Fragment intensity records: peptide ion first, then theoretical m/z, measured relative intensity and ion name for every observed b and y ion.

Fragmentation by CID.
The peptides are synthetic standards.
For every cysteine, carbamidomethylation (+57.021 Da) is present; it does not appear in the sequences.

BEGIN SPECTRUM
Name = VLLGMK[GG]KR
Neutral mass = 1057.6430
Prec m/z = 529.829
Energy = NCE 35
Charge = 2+
[423.753]=100 "y6++"
[733.414]=41 "y5+"
[480.295]=34 "y7++"
[846.498]=32 "y6+"
[367.211]=18 "y5++"
[213.160]=13 "b2+"
[545.352]=11 "y3+"
[676.392]=8 "y4+"
[514.306]=7 "b5+"
[175.119]=5 "y1+"
[303.214]=4 "y2+"
[326.244]=3 "b3+"
[338.700]=3 "y4++"
[383.265]=3 "b4+"
[756.444]=3 "b6+"
[884.539]=3 "b7+"
END SPECTRUM

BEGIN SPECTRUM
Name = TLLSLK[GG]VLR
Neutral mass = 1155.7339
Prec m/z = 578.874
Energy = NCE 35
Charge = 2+
[471.808]=100 "y7++"
[829.525]=59 "y6+"
[982.630]=44 "b8+"
[629.409]=36 "y4+"
[942.609]=30 "y7+"
[742.493]=22 "y5+"
[215.139]=21 "b2+"
[387.271]=18 "y3+"
[288.203]=17 "y2+"
[175.119]=14 "y1+"
[328.223]=13 "b3+"
[415.255]=11 "b4+"
[528.339]=10 "b5+"
[869.545]=10 "b7+"
[770.477]=9 "b6+"
[371.750]=4 "y5++"
[385.742]=1 "b6++"
[435.276]=1 "b7++"
END SPECTRUM

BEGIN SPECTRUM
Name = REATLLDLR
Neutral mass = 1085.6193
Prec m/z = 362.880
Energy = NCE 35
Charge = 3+
[403.230]=100 "y3+"
[571.320]=80 "b5+"
[258.661]=79 "y4++"
[516.314]=75 "y4+"
[342.706]=72 "b6++"
[458.236]=34 "b4+"
[315.203]=18 "y5++"
[286.151]=15 "b2+"
[288.203]=14 "y2+"
[400.219]=10 "b7++"
[175.119]=9 "y1+"
[202.119]=6 "y3++"
[401.245]=4 "y7++"
[229.622]=3 "b4++"
[629.398]=3 "y5+"
[357.188]=2 "b3+"
[456.761]=2 "b8++"
[684.404]=1 "b6+"
END SPECTRUM

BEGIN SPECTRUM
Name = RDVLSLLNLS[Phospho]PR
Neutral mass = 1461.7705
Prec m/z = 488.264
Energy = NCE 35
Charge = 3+
[666.297]=100 "y5+"
[684.404]=97 "b6+"
[399.248]=74 "b7++"
[439.170]=56 "y3+"
[333.652]=48 "y5++"
[456.269]=45 "b8++"
[552.254]=38 "y4+"
[390.194]=32 "y6++"
[512.811]=30 "b9++"
[272.135]=22 "b2+"
[342.706]=22 "b6++"
[596.328]=20 "y10++"
[571.320]=15 "b5+"
[797.488]=14 "b7+"
[779.381]=11 "y6+"
[276.631]=7 "y4++"
[446.736]=7 "y7++"
[911.531]=7 "b8+"
[242.648]=6 "b4++"
[175.119]=3 "y1+"
[371.204]=3 "b3+"
[286.164]=2 "b5++"
END SPECTRUM

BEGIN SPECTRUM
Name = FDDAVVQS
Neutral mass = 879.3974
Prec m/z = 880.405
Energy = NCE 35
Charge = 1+
[775.362]=100 "b7+"
[647.304]=84 "b6+"
[548.235]=43 "b5+"
[503.282]=7 "y5+"
[333.177]=6 "y3+"
[378.130]=5 "b3+"
[432.245]=4 "y4+"
[449.167]=4 "b4+"
[618.309]=3 "y6+"
END SPECTRUM

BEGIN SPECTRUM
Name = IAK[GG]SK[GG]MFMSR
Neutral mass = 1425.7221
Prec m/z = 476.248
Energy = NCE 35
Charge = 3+
[621.808]=100 "y8++"
[540.260]=96 "y4+"
[457.223]=92 "y6++"
[657.326]=87 "y9++"
[444.242]=78 "b6++"
[671.300]=77 "y5+"
[393.191]=48 "y3+"
[378.722]=38 "b5++"
[500.739]=27 "y7++"
[427.266]=25 "b3+"
[185.128]=20 "b2+"
[517.776]=15 "b7++"
[262.151]=12 "y2+"
[270.634]=9 "y4++"
[583.296]=9 "b8++"
[336.154]=8 "y5++"
[514.298]=7 "b4+"
[756.436]=7 "b5+"
[887.477]=3 "b6+"
[175.119]=2 "y1+"
[626.812]=2 "b9++"
[1000.470]=2 "y7+"
[913.438]=1 "y6+"
END SPECTRUM

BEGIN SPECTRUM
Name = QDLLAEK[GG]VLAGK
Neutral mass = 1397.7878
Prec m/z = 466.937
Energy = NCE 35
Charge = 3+
[388.255]=100 "y4+"
[275.171]=91 "y3+"
[365.235]=83 "y6++"
[487.324]=81 "y5+"
[204.134]=48 "y2+"
[429.756]=45 "y7++"
[521.816]=34 "y9++"
[670.341]=26 "b6+"
[578.358]=18 "y10++"
[456.743]=15 "b7++"
[729.462]=15 "y6+"
[598.338]=14 "b10++"
[635.872]=14 "y11++"
[541.298]=12 "b5+"
[147.113]=11 "y1+"
[357.177]=11 "b3+"
[244.093]=9 "b2+"
[626.848]=9 "b11++"
[562.819]=5 "b9++"
[858.504]=4 "y7+"
[929.541]=4 "y8+"
[194.631]=3 "y4++"
[470.261]=2 "b4+"
[506.277]=2 "b8++"
[465.274]=1 "y8++"
[1011.547]=1 "b8+"
END SPECTRUM

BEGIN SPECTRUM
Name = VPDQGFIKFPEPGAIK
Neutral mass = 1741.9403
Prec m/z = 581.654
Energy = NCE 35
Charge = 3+
[822.443]=100 "y15++"
[711.404]=79 "y7+"
[773.917]=64 "y14++"
[516.779]=32 "b9++"
[485.308]=30 "y5+"
[429.740]=26 "y8++"
[356.205]=19 "y7++"
[716.403]=19 "y13++"
[858.472]=19 "y8+"
[652.374]=17 "y12++"
[885.483]=17 "b8+"
[757.388]=15 "b7+"
[629.827]=9 "b11++"
[493.787]=6 "y9++"
[798.925]=6 "b15++"
[1032.551]=6 "b9+"
[550.329]=4 "y10++"
[565.306]=4 "b10++"
[614.351]=4 "y6+"
[644.304]=4 "b6+"
[742.383]=4 "b14++"
END SPECTRUM

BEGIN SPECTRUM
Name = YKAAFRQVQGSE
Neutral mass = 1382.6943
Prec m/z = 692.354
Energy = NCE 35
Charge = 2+
[618.828]=100 "b11++"
[1092.543]=89 "y10+"
[546.801]=58 "b9++"
[964.536]=45 "b8+"
[1021.506]=34 "y9+"
[610.823]=32 "y11++"
[950.469]=25 "y8+"
[575.312]=23 "b10++"
[803.401]=15 "y7+"
[292.114]=13 "y3+"
[402.204]=12 "y7++"
[420.173]=11 "y4+"
[363.203]=9 "b3+"
[865.468]=8 "b7+"
[581.308]=7 "b5+"
[737.409]=7 "b6+"
[434.240]=6 "b4+"
[647.299]=6 "y6+"
[511.257]=5 "y9++"
[519.241]=5 "y5+"
[482.772]=3 "b8++"
[235.092]=2 "y2+"
[1149.616]=2 "b10+"
[1236.648]=2 "b11+"
[369.208]=1 "b6++"
[433.238]=1 "b7++"
END SPECTRUM

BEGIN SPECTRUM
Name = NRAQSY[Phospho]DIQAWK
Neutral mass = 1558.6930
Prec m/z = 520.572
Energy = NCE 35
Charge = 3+
[502.218]=100 "y7++"
[514.714]=53 "b8++"
[707.301]=41 "b11++"
[532.288]=31 "y4+"
[404.229]=30 "y3+"
[578.743]=30 "b9++"
[614.261]=26 "b10++"
[470.247]=25 "b4+"
[458.171]=24 "b7++"
[545.734]=22 "y8++"
[723.332]=20 "y11++"
[760.399]=19 "y6+"
[645.372]=17 "y5+"
[333.192]=15 "y2+"
[915.336]=15 "b7+"
[400.658]=14 "b6++"
[609.763]=10 "y9++"
[271.151]=6 "b2+"
[557.279]=6 "b5+"
[266.648]=5 "y4++"
[279.143]=5 "b5++"
[342.188]=5 "b3+"
[380.703]=5 "y6++"
[800.309]=4 "b6+"
[323.190]=3 "y5++"
[171.598]=2 "b3++"
[202.618]=2 "y3++"
[1003.428]=2 "y7+"
[1028.420]=2 "b8+"
[1227.515]=2 "b10+"
[147.113]=1 "y1+"
[235.627]=1 "b4++"
[1090.460]=1 "y8+"
END SPECTRUM

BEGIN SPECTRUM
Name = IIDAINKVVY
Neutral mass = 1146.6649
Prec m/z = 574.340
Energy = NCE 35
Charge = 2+
[867.530]=100 "b8+"
[966.598]=89 "b9+"
[483.803]=66 "b9++"
[281.150]=47 "y2+"
[182.081]=32 "y1+"
[434.269]=25 "b8++"
[735.440]=20 "y6+"
[921.504]=19 "y8+"
[413.239]=11 "b4+"
[622.356]=9 "y5+"
[526.324]=8 "b5+"
[227.175]=5 "b2+"
[384.734]=5 "b7++"
[461.256]=5 "y8++"
[768.461]=5 "b7+"
[342.202]=4 "b3+"
[508.313]=4 "y4+"
[517.798]=3 "y9++"
[640.366]=2 "b6+"
[806.477]=2 "y7+"
END SPECTRUM

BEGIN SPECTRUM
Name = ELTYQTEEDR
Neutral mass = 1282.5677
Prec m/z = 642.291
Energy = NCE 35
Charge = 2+
[649.279]=100 "y5+"
[777.337]=98 "y6+"
[548.231]=62 "y4+"
[940.401]=50 "y7+"
[1041.448]=48 "y8+"
[521.228]=43 "y8++"
[470.704]=35 "y7++"
[419.188]=33 "y3+"
[290.146]=16 "y2+"
[243.134]=8 "b2+"
[344.182]=7 "b3+"
[577.770]=7 "y9++"
[507.245]=6 "b4+"
[635.304]=4 "b5+"
[736.351]=4 "b6+"
[865.394]=4 "b7+"
[994.436]=3 "b8+"
[1109.463]=3 "b9+"
[389.172]=2 "y6++"
[1154.532]=2 "y9+"
[325.143]=1 "y5++"
END SPECTRUM